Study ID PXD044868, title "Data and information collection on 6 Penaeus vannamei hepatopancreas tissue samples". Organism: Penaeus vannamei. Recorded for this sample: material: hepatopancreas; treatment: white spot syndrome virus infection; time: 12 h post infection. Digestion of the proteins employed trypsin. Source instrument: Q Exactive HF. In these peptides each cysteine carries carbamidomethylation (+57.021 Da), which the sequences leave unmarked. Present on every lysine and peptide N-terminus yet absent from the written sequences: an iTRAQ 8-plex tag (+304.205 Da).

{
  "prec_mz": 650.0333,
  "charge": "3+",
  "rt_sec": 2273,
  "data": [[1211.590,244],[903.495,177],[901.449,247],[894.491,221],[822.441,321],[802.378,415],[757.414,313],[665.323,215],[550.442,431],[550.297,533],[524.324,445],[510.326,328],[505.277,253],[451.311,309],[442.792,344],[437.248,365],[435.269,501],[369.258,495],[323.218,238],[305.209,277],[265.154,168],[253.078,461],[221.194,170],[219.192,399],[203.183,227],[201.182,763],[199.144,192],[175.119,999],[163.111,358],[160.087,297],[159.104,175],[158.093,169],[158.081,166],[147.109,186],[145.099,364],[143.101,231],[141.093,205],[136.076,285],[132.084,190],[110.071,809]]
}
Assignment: KFYVHN[Deamidated]DIFR, probability 0.99
Elemental formula: C78[13C]14H138N22[15N]2O22
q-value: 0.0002
From protein: Putative ras GTPase-activating protein-binding protein 2 (C7M84_003738, A0A3R7P7H2)
Location: 118-127
Protein's organism: Penaeus vannamei
Precursor neutral mass: 1947.078 Da
What each peak is:
mz,ion
175.119,y(1)
435.269,y(3)
550.297,y(4)
665.323,y(5)
802.378,y(6)
901.449,y(7)
1211.590,y(9)
369.258,b(1)++
442.792,b(2)++
524.324,b(3)++
757.414,b(7)++
158.093,y(1)-NH3
110.071,immonium H
136.076,immonium Y
305.209,whole tag